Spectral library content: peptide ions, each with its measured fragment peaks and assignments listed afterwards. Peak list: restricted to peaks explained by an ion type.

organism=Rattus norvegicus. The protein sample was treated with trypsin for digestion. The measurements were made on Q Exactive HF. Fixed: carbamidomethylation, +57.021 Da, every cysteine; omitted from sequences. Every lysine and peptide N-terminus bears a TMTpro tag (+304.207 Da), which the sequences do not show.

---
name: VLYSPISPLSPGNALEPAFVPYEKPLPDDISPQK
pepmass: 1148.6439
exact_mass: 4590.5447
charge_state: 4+
mz: [120.081, 141.102, 169.097, 183.149, 211.144, 269.125, 280.166, 298.177, 305.215, 316.166, 340.162, 376.288, 385.208, 404.283, 415.234, 451.320, 453.246, 517.367, 582.289, 652.436, 676.432, 680.431, 739.468, 749.454, 763.464, 767.463, 822.469, 846.504, 864.516, 876.548, 949.605, 977.600, 991.575, 1032.607, 1036.637, 1046.622, 1064.632, 1143.674, 1203.655, 1246.776, 1274.770, 1333.811, 1343.792, 1361.802, 1413.793, 1682.941, 1700.955, 1846.094, 1943.085, 1975.139, 2138.203, 2217.243, 2235.253, 2296.295, 2334.322, 2481.392, 2552.427, 2631.464, 2649.481, 2760.514, 2778.526, 2891.629, 3230.764]
intensity: [2, 2, 7, 4, 3, 8, 6, 10, 4, 15, 13, 2, 2, 11, 6, 9, 5, 11, 13, 2, 35, 20, 2, 9, 17, 46, 17, 3, 3, 9, 5, 32, 8, 11, 4, 13, 52, 2, 27, 2, 17, 4, 7, 27, 29, 3, 14, 11, 3, 4, 3, 5, 100, 2, 14, 7, 2, 5, 57, 5, 6, 6, 6]
ion: ["immonium F", "int. PA-CO", "int. PA", "int. PI-CO", "int. PI", "int. PGN", "int. SPI-H2O", "int. SPI", "tag ion", "int. PAF", "int. PGNA", "a1", "int. SPIS", "b1", "int. PAFV", "y1", "int. PGNAL", "b2", "int. PGNALE", "a3", "y3", "b3", "a4", "b4-H2O", "y4", "b4", "int. PYEK", "b5-H2O", "b5", "y5", "a6", "b6", "y6", "int. PYEKPL", "a7", "b7-H2O", "b7", "b8-H2O", "y8", "a9", "b9", "a10", "b10-H2O", "b10", "y10", "b14-H2O", "b14", "y11", "b16", "y12", "y13", "y14-H2O", "y14", "precursor 2+", "y15", "y16", "y17", "y18-H2O", "y18", "y19-H2O", "y19", "y20", "y24"]
Certainty: secure

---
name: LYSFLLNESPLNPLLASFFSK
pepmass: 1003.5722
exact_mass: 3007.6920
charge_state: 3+
mz: [120.081, 136.076, 183.149, 211.144, 212.103, 216.098, 228.134, 244.093, 280.166, 298.177, 305.215, 313.115, 324.228, 325.187, 331.125, 390.304, 395.266, 412.219, 418.299, 451.320, 538.353, 581.362, 668.395, 685.421, 787.469, 797.456, 815.464, 832.489, 900.552, 919.522, 928.547, 972.548, 990.559, 1041.632, 1103.643, 1155.675, 1284.718, 1313.782, 1353.737, 1371.750, 1427.824, 1581.890, 1677.910, 1695.934, 1792.984, 1906.068]
intensity: [27, 10, 29, 25, 4, 4, 5, 8, 7, 5, 11, 7, 10, 46, 5, 5, 5, 9, 17, 67, 46, 12, 17, 62, 8, 11, 56, 33, 5, 61, 100, 5, 62, 74, 20, 25, 67, 37, 31, 76, 7, 12, 8, 11, 15, 4]
ion: ["immonium F", "immonium Y", "int. PL-CO", "int. PL", "int. NP", "int. NE-CO", "int. LN", "int. NE", "int. SPL-H2O", "int. SPL", "tag ion", "int. NES-H2O", "int. PLL", "int. PLN", "int. NES", "a1", "int. PLLA", "int. SPLN", "b1", "y1", "y2", "b2", "b3", "y3", "a4", "b4-H2O", "b4", "y4", "a5", "y5", "b5", "y6-H2O", "y6", "b6", "y7", "b7", "b8", "y9", "b9-H2O", "b9", "y10", "b11", "b12-H2O", "b12", "b13", "b14"]
Certainty: secure